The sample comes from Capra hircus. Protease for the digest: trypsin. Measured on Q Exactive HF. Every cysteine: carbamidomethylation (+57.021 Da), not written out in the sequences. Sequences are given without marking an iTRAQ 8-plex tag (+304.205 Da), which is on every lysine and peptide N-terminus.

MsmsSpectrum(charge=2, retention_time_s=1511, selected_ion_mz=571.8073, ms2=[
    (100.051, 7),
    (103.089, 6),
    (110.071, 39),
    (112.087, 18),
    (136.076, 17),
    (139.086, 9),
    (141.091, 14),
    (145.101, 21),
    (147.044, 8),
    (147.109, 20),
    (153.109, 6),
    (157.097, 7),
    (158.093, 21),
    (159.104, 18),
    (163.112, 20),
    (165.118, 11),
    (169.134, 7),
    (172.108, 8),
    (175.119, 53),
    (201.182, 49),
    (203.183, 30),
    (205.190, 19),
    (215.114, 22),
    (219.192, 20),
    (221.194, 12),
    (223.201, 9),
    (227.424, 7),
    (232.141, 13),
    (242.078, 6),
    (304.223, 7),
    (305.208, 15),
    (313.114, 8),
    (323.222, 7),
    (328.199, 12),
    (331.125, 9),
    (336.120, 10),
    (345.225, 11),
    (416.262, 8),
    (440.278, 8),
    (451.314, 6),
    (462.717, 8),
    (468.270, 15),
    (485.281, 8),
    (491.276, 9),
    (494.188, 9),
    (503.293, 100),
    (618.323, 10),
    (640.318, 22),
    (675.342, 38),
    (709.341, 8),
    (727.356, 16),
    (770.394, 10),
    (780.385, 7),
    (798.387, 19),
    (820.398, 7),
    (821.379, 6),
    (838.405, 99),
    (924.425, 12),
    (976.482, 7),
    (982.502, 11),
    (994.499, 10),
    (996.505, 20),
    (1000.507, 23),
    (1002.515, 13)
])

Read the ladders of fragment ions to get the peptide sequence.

The precursor is at m/z 571.8073, its charge is 2+, and its neutral mass is 1141.600 Da.

Reading from the C-terminal end, the y series starts at water plus a proton (19.018):
y1 175.119: +156.101 = R
y2 232.141: +57.022 = G
y3 345.225: +113.084 = L/I
y4 416.262: +71.037 = A
y5 503.293: +87.031 = S
y6 618.323: +115.030 = D
y7 675.342: +57.019 = G
Difference between MH+ and the last y ion: 467.27 = Y with the terminal +304.21

b-ion series, N-terminus onward, starting at 1.007 (a proton):
b1 468.270: +467.263 = Y with the terminal +304.21
b3 640.318: +172.048 = a gap that may be D + G (this step gives no order)
b4 727.356: +87.038 = S
b5 798.387: +71.031 = A
From the final b ion to the whole peptide (MH+ minus water): 326.21 = residues not identified by this step

Spectrum assigned to YGDSAIGR (calc. 1141.603 Da). Telling L from I takes more than these masses.

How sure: 0.99
Identified fragments:
  503.293 y(5)+
  175.119 y(1)+
  675.342 y(7)+
  215.114 y(2)-NH3+
  640.318 b(3)+
  158.093 y(1)-NH3+
  798.387 b(5)+
  112.087 imm. R-NH3
  136.076 imm. Y
  727.356 b(4)+
  468.270 b(1)+
  232.141 y(2)+
  328.199 y(3)-NH3+
  345.225 y(3)+
  770.394 a(5)+
  618.323 y(6)+
  331.125 internal GDSA
  709.341 b(4)-H2O+
  440.278 a(1)+
  416.262 y(4)+
  485.281 y(5)-H2O+
  780.385 b(5)-H2O+